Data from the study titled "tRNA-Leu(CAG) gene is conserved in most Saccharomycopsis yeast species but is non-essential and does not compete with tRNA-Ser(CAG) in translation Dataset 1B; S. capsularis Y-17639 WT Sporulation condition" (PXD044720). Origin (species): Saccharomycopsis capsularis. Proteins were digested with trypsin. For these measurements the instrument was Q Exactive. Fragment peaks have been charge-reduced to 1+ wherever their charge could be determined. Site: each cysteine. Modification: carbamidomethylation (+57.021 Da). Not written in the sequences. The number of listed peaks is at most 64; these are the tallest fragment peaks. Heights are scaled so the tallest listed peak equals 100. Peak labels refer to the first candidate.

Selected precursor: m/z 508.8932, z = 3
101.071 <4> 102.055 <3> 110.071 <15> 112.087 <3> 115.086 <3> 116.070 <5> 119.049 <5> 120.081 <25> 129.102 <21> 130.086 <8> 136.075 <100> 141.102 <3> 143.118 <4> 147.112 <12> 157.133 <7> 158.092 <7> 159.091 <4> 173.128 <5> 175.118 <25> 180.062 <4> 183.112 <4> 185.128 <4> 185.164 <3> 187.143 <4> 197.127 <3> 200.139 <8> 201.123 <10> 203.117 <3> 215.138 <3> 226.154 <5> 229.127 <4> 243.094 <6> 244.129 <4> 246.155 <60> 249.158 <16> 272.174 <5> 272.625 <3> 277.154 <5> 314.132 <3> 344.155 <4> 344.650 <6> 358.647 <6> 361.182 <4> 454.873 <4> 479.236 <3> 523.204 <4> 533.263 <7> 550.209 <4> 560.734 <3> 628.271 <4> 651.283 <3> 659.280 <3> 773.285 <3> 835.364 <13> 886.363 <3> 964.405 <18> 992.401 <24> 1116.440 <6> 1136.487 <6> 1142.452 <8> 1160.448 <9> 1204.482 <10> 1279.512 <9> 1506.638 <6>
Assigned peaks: [(175.118, "y1+"), (246.155, "y2+"), (361.182, "y3+"), (533.263, "y5+"), (277.154, "b2+"), (992.401, "b8+"), (1279.512, "b11+"), (158.092, "y1-NH3+"), (229.127, "y2-NH3+"), (344.155, "y3-NH3+"), (1160.448, "y10-NH3+"), (249.158, "a2+"), (964.405, "a8+"), (157.133, "internal LA-CO"), (185.128, "internal LA"), (101.071, "immonium Q"), (112.087, "immonium R-NH3"), (120.081, "immonium F"), (136.075, "immonium Y")]
Candidates:
* YLATTQFEATDAR and a calcium ion in place of two protons (+37.947 Da), position not fixed by the fragments | 40%